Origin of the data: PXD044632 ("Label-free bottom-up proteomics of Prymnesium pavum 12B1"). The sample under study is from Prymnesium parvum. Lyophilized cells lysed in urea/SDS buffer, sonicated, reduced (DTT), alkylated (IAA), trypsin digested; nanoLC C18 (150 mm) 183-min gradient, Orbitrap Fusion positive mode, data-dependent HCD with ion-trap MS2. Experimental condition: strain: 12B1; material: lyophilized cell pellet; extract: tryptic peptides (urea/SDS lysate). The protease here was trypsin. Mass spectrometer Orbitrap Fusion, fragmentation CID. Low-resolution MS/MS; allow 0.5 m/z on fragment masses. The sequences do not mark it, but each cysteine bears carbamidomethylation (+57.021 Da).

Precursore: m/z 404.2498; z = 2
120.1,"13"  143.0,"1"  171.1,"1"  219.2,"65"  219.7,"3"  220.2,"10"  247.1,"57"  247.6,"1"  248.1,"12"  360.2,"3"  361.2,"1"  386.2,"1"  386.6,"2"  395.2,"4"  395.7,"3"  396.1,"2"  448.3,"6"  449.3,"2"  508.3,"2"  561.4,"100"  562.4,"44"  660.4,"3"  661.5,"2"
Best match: FVLSTLK [99%]
Modified residues: none
Chemical formula: C39H66N8O10
Calculated monoisotopic mass: 806.4902 Da
Mass error: -6.4 ppm
Explained intensity: 84%
Bond coverage: 4 of 6
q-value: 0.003
Source protein: RNA helicase (AB1Y20_014677, A0AB34IDK0)
Organism: Prymnesium parvum
Precursor neutral mass: 806.485 Da
Residues the ladder does not order: T5-K7
Fragment annotation: a2 219.2, b2 247.1, b3 360.2, y3 361.2, precursor-H2O++ 395.2, y4 448.3, y4 isotope 449.3, y5 561.4, y5 isotope 562.4, y6 660.4